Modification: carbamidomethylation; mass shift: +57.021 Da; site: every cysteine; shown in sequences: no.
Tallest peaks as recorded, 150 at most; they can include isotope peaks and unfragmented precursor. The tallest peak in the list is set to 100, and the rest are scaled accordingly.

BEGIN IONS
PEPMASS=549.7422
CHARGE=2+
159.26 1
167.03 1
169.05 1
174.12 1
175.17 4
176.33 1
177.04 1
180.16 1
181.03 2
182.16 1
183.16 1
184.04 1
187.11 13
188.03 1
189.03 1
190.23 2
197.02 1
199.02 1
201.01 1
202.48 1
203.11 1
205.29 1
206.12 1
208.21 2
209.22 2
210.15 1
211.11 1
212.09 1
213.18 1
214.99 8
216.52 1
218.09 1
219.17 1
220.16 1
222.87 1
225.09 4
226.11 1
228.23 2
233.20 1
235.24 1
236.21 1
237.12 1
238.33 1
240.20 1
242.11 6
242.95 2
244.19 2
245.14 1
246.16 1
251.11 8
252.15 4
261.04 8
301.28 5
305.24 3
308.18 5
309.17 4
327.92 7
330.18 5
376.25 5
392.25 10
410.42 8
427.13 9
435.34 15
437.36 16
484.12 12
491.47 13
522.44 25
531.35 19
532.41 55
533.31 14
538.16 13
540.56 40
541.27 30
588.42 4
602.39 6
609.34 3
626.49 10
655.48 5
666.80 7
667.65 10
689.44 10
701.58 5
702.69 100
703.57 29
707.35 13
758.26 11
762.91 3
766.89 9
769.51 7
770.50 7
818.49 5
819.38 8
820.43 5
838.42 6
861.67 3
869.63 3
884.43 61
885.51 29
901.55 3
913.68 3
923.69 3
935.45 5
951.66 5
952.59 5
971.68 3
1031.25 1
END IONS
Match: DVDE[Methyl]AYMNK [0.90]
Mods: methylation on E4
Elemental formula: C46H71N11O18S
Calculated monoisotopic mass: 1097.4699 Da
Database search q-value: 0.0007
Source protein: Keratin, type II cytoskeletal 8 (KRT8, P05787)
Organism: Homo sapiens
Precursor neutral mass: 1097.470 Da
Peak labels:
187.11	a2
244.19	y2-NH3
330.18	b3
392.25	y3
540.56	precursor-H2O^2
609.34	y5-NH3
626.49	y5
707.35	b6
769.51	y6
838.42	b7
884.43	y7
885.51	y7 iso1
935.45	b8-NH3

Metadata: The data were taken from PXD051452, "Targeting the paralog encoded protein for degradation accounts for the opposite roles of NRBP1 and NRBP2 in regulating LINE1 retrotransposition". Organism(s): Homo sapiens. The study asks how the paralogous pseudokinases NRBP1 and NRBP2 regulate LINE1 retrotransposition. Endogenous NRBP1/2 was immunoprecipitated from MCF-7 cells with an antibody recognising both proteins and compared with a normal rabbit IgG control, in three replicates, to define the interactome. The proteins had been digested by trypsin. Fragment tolerance: 0.5 m/z.